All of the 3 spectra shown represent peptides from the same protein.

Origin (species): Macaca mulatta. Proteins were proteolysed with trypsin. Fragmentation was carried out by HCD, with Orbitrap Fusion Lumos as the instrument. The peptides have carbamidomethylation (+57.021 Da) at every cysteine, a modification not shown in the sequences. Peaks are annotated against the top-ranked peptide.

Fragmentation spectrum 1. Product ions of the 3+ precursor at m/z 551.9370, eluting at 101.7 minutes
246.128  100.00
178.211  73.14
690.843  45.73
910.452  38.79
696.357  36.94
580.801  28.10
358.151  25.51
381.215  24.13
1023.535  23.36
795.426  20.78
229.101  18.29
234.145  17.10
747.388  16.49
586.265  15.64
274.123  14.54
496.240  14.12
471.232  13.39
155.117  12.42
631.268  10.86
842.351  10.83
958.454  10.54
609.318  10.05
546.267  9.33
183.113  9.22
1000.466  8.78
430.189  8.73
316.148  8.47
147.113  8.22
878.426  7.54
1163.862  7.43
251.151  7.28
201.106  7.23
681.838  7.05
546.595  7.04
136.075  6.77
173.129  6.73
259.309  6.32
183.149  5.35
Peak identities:
  147.113 y1
  234.145 y2
  381.215 y3
  496.240 y4
  609.318 y5
  696.357 y6
  795.426 y7
  910.452 y8
  1023.535 y9
  580.801 y10^2
  690.843 y12^2
  747.388 y13^2
  274.123 b2
  631.268 b5
  430.189 b7^2
  958.454 b8
  681.838 y12-H2O^2
  246.128 a2
  546.267 precursor-NH3^3
  251.151 int(HL)
  316.148 int(SLD)
  358.151 int(GYH)
  471.232 int(LGYH)
  136.075 imm(Y)
Proposed sequence: CLGYHLDVSLDFSK [high, 99%]

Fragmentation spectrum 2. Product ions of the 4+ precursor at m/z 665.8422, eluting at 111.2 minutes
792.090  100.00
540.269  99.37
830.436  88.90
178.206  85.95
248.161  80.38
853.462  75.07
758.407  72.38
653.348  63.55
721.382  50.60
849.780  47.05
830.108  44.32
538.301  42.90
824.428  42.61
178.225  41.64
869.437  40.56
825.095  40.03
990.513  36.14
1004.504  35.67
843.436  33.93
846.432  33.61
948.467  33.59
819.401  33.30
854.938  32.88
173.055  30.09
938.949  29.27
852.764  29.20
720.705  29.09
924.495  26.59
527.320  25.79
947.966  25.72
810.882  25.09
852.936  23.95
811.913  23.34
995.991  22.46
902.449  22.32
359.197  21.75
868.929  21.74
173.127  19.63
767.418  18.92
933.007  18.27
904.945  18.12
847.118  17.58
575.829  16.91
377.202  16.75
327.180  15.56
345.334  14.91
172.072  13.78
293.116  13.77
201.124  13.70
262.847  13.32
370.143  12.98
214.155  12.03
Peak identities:
  248.161 y2
  377.202 y3
  540.269 y4
  653.348 y5
  327.180 y5^2
  853.462 y7
  924.495 y8
  720.705 y17^3
  758.407 y18^3
  792.090 y19^3
  830.108 y20^3
  173.055 b2
  819.401 b13^2
  868.929 b14^2
  947.966 b16^2
  1004.504 b17^2
  359.197 y3-H2O
  370.143 b4-H2O
  810.882 b13-NH3^2
  938.949 b16-H2O^2
  995.991 b17-NH3^2
  172.072 int(GN)
  173.127 int(SL-CO)
  201.124 int(SL)
  830.436 y20^3 13C
  869.437 b14^2 13C
  948.467 b16^2 13C
Proposed sequence: DGNTLTYYRRPWNVASLIYETK [high, 99%]

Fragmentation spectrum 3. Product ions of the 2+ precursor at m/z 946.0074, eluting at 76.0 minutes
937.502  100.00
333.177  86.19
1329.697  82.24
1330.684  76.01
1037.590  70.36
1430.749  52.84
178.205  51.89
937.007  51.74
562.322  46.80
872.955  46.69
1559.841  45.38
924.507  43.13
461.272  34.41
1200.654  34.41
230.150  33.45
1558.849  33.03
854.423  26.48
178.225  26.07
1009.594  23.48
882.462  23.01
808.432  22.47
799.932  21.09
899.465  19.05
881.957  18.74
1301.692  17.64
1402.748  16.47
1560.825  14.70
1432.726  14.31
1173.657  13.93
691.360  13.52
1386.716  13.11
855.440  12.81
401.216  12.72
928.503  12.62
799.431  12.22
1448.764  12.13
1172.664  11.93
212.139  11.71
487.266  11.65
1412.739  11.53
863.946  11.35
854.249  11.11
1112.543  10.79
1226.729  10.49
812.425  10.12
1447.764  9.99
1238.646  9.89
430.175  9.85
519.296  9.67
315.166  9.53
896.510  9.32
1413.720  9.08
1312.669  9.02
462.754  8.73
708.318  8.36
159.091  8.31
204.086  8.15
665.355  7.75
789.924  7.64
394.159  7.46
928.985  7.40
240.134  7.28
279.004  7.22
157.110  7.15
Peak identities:
  333.177 y3
  461.272 y4
  562.322 y5
  691.360 y6
  854.423 y7
  1238.646 y11
  924.507 b8
  462.754 b8^2
  1037.590 b9
  519.296 b9^2
  1200.654 b10
  1329.697 b11
  665.355 b11^2
  1430.749 b12
  1558.849 b13
  808.432 b14^2
  872.955 b15^2
  315.166 y3-H2O
  1312.669 b11-NH3
  1412.739 b12-H2O
  1413.720 b12-NH3
  799.431 b14-H2O^2
  799.932 b14-NH3^2
  863.946 b15-H2O^2
  896.510 a8
  1009.594 a9
  1172.664 a10
  1402.748 a12
  937.007 precursor-H2O^2
  937.502 precursor-NH3^2
  212.139 int(TK-H2O)
  230.150 int(TK)
  394.159 int(YET)
  159.091 imm(W)
  1173.657 a10 13C
  1559.841 b13 13C
Proposed sequence: RPWNVASLIYETKGEK [high, 99%]

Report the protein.
Complement component C9 (C9, F7GRY2).

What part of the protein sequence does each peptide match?
DGNTLTYYRRPWNVASLIYETK (186-207), RPWNVASLIYETKGEK (195-210), CLGYHLDVSLDFSK (382-395).

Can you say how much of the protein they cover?
That is 39 of 561 residues, so 7%.